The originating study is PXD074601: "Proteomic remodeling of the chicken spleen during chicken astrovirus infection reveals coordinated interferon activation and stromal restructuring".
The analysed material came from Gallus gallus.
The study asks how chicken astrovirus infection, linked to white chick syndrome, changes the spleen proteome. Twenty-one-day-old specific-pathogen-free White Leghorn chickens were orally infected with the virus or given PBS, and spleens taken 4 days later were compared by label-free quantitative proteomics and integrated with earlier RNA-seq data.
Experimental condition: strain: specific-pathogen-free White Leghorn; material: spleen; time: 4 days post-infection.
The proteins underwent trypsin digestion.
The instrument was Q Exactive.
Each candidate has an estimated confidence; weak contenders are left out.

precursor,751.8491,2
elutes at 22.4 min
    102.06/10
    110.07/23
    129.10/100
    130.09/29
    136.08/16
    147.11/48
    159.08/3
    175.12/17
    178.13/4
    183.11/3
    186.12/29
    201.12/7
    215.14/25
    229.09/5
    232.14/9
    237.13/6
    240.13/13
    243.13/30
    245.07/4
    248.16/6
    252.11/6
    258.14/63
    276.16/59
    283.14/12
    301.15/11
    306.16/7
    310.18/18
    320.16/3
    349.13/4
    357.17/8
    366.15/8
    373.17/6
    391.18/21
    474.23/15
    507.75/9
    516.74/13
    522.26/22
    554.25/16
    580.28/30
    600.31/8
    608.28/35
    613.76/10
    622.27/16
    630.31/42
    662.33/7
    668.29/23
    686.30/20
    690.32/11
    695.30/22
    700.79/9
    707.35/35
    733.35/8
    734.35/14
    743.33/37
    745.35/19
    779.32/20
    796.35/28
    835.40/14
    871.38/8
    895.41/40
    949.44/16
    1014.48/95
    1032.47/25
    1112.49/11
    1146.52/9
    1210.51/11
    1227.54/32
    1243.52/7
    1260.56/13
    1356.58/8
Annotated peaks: imm(E) 102.06, imm(H) 110.07, y1-H2O 129.10, y1-NH3 130.09, imm(Y) 136.08, y1 147.11, a2 215.14, int. NN 229.09, int. HV 237.13, b2 243.13, int. NH 252.11, y2-H2O 258.14, y2 276.16, b3 357.17, int. NNH 366.15, y3-H2O 373.17, y3 391.18, y8++ 516.74, y4 554.25, a5 580.28, b5 608.28, y10-NH3++ 622.27, y5 668.29, y11-H2O++ 686.30, b6-NH3 690.32, y11++ 695.30, b6 707.35, p-NH3++ 743.33, y6-NH3 779.32, y6 796.35, b7 835.40, y7 895.41, b8 949.44, y8 1032.47, b9 1112.49, y9 1146.52, b10-NH3 1210.51, b10 1227.54, y10-NH3 1243.52, y10 1260.56, b11 1356.58
Putative peptide: IENNHVQNYDEK [very high, 99%]
Formula: C63H95N19O24
Monoisotopic mass: 1501.6797 Da
Error: +2.6 ppm
Bonds covered: 11 of 11
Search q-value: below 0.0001
Order not fixed by the main ion series: none